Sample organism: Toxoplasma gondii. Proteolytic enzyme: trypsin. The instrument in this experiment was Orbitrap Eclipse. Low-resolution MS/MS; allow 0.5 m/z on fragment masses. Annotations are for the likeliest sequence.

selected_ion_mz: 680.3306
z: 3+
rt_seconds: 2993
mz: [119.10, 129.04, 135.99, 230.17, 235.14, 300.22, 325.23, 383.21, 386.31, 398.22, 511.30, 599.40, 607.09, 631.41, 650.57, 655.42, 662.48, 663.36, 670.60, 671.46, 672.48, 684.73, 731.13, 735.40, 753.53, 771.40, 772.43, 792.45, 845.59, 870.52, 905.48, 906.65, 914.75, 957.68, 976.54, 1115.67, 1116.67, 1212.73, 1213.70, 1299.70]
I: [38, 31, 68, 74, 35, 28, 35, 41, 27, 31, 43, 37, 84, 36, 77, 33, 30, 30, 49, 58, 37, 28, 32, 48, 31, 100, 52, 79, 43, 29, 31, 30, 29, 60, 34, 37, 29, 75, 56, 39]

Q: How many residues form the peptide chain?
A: Residue count: 19.

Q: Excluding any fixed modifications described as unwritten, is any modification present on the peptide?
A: Negative.

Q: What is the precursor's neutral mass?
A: First m/z − 1.00728, then × 3: 2037.970 Da.

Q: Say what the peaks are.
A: y3 = 383.21 | y5 = 599.40 | y6 = 670.60 | y7^2 = 386.31 | y8 = 870.52 | y9 = 957.68 | y11 = 1115.67 | y12 = 1212.73 | y12^2 = 607.09 | y13 = 1299.70 | y13^2 = 650.57 | y17^2 = 905.48 | b2 = 230.17 | b3-NH3 or y5^2 = 300.22 | y7 or b15^2 = 771.40 | Y immonium = 135.99 | y11 isotope = 1116.67 | y12 isotope = 1213.70

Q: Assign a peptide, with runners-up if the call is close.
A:
1. TQSFYLSPSASVTATDHAR (secure, 99%)